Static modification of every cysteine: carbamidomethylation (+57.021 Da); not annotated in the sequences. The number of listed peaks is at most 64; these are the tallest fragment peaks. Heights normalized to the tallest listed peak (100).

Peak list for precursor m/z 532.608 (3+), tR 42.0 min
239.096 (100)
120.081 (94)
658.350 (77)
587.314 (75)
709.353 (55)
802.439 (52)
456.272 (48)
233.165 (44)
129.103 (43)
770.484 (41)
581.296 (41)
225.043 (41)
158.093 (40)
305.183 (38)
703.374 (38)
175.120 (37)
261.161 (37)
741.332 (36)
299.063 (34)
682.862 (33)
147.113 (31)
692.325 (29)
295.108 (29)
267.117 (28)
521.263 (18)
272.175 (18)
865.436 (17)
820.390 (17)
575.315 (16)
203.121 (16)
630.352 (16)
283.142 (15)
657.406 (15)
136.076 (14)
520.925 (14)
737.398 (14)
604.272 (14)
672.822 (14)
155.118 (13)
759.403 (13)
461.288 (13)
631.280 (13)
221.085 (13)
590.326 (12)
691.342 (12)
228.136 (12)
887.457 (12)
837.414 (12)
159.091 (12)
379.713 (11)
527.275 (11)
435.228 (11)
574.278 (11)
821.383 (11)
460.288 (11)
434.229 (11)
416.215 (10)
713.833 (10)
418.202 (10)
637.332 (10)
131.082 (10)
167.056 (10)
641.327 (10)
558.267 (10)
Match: RWLMATQQFESAK
Estimated probability: 99%
Modified residues: none | Theoretical neutral mass: 1594.7926 Da | Bond coverage: 9 of 12 | Protein's organism: Homo sapiens | Neutral mass: 1594.802 Da
Assigned peaks: 120.081 is imm F | 658.350 is b5 | 587.314 is b4 | 709.353 is y6 | 456.272 is b3 | 129.103 is y1-H2O | 581.296 is y5 | 305.183 is y3 | 147.113 is y1 | 692.325 is y6-NH3 | 820.390 is y7-NH3 | 630.352 is a5 | 759.403 is b6 | 691.342 is y6-H2O | 887.457 is b7 | 837.414 is y7 | 159.091 is imm W | 435.228 is b7-H2O++ | 434.229 is y4 | 416.215 is y4-H2O | 641.327 is b5-NH3

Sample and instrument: The biological material was derived from Homo sapiens. Method used for fragmentation: HCD.